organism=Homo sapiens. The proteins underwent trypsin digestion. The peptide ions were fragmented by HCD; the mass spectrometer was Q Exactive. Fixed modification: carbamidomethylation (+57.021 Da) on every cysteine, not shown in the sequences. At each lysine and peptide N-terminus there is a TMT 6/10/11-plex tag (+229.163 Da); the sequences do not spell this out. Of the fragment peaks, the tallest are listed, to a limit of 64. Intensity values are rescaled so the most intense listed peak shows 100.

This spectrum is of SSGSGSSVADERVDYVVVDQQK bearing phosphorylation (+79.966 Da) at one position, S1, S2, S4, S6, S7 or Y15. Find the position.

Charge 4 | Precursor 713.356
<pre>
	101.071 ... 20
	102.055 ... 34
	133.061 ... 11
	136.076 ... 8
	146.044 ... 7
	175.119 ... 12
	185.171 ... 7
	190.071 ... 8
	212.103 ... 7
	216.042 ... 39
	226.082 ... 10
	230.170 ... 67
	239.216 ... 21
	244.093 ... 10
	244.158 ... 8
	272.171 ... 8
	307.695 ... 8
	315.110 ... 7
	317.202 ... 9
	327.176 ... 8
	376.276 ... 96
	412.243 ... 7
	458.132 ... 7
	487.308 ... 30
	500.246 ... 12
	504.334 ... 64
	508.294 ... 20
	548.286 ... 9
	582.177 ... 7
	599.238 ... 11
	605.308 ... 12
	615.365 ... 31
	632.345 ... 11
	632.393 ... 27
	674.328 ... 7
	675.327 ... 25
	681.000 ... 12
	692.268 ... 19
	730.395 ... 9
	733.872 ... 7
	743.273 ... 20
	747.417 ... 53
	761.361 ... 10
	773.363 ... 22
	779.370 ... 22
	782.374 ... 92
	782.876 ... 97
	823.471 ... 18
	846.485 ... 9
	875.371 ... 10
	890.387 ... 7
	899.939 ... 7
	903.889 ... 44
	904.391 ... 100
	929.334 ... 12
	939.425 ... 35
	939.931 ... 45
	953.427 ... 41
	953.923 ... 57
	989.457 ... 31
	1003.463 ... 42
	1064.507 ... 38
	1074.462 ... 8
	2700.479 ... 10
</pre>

Y15 fits b12^2 at 675.327, b14^2 at 782.374 and b10 at 1064.507; the alternative, S7, fails to. Compatible with b12^2 at 675.327, b14^2 at 782.374 and b10 at 1064.507: Y15. Not compatible: S6. Ion(s) b12^2 at 675.327, b14^2 at 782.374 and b10 at 1064.507: match for Y15, no match for S4. The site is Y15, and the peptide is written SSGSGSSVADERVDY(ph)VVVDQQK.

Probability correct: 99%
Assigned peaks: 376.276 [y1] | 504.334 [y2] | 632.393 [y3] | 747.417 [y4] | 846.485 [y5] | 317.202 [b1] | 548.286 [b4] | 605.308 [b5] | 779.370 [b7] | 1064.507 [b10] | 675.327 [b12^2] | 782.374 [b14^2] | 903.889 [b15^2] | 953.427 [b16^2] | 487.308 [y2-NH3] | 244.158 [y2-NH3^2] | 615.365 [y3-NH3] | 730.395 [y4-NH3] | 674.328 [b6-H2O] | 761.361 [b7-H2O] | 773.363 [b14-H2O^2] | 244.093 [internal DQ] | 458.132 [internal VDY(ph)] | 500.246 [internal DERV] | 101.071 [imm Q] | 102.055 [imm E] | 136.076 [imm Y] | 216.042 [imm Y(ph)] | 230.170 [tag ion] | 782.876 [b14^2 13C] | 953.923 [b16^2 13C]